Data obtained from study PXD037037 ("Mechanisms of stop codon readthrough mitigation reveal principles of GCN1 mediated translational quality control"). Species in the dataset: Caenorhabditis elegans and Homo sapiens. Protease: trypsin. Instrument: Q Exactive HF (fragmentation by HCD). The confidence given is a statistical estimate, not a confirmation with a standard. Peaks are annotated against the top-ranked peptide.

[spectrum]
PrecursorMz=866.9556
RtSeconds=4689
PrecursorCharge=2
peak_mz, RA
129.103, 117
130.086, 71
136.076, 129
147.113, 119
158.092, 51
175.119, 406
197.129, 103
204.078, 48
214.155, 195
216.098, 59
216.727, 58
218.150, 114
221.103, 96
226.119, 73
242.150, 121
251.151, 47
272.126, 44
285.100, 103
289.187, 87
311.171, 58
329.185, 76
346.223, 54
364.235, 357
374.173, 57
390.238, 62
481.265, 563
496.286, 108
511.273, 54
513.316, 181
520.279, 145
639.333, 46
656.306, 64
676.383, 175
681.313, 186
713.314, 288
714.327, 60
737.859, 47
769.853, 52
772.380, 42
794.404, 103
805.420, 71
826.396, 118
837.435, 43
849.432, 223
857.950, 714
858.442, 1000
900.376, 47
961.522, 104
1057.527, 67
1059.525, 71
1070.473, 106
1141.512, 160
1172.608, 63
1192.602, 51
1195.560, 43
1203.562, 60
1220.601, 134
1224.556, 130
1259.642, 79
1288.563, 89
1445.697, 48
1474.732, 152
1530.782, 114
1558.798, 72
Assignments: 175.119 y1, 513.316 y4, 676.383 y5, 805.420 y6, 961.522 y7, 481.265 y7++, 242.150 b2, 329.185 b3, 772.380 b7, 1057.527 b9, 1220.601 b10, 1445.697 b12, 1558.798 b13, 158.092 y1-NH3, 496.286 y4-NH3, 1059.525 y8-NH3, 1172.608 y9-NH3, 1259.642 y10-NH3, 1474.732 y12-NH3, 794.404 y13-NH3++, 311.171 b3-H2O, 1203.562 b10-NH3, 214.155 a2, 1192.602 a10, 1530.782 a13, 857.950 p-H2O++, 858.442 p-NH3++, 216.098 int(SQ), 226.119 int(PQ), 136.076 immonium Y
Candidates, best first: {"QLSQSLDREYPQIR": 0.99}
Mods: none
Monoisotopic mass: 1731.8904 Da
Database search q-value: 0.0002
Protein: Vitellogenin-6 (vit-6, P18948)
Taxon: Caenorhabditis elegans